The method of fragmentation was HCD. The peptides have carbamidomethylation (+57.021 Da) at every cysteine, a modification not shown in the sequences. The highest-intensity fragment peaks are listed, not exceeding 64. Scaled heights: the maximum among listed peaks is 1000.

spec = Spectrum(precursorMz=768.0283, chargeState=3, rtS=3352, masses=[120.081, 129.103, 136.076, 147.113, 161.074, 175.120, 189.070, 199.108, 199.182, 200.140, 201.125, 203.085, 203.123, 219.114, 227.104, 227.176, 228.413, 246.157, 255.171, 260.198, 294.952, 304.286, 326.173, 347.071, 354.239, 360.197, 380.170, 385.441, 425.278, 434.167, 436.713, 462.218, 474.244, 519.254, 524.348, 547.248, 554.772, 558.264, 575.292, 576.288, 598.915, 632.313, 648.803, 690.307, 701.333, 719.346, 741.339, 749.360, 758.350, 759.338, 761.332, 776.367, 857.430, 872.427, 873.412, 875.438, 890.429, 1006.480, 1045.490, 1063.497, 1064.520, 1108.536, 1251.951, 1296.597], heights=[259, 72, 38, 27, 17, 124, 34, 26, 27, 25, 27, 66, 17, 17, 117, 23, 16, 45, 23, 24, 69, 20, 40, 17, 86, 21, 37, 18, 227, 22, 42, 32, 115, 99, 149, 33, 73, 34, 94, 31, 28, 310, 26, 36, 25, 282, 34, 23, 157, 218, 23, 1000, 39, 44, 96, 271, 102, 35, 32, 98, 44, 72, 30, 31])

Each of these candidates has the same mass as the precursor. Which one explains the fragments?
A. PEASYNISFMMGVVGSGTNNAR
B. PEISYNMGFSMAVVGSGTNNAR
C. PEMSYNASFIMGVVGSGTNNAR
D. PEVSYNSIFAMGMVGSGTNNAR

The answer is PEVSYNSIFAMGMVGSGTNNAR, option D.

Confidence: 0.99
Peaks accounted for: 175.12 -> y1; 246.16 -> y2; 360.20 -> y3; 474.24 -> y4; 575.29 -> y5; 632.31 -> y6; 719.35 -> y7; 776.37 -> y8; 875.44 -> y9; 1006.48 -> y10; 1063.50 -> y11; 227.10 -> b2; 326.17 -> b3; 690.31 -> b6; 890.43 -> b8; 1108.54 -> b10; 1296.60 -> b12; 701.33 -> y7-H2O; 758.35 -> y8-H2O; 380.17 -> y8-NH3(2+); 857.43 -> y9-H2O; 1045.49 -> y11-H2O; 759.34 -> b7-H2O; 199.11 -> a2; 161.07 -> internal MG-CO; 189.07 -> internal MG; 201.13 -> internal SI; 203.09 -> internal AM; 219.11 -> internal FA; 120.08 -> F immonium; 136.08 -> Y immonium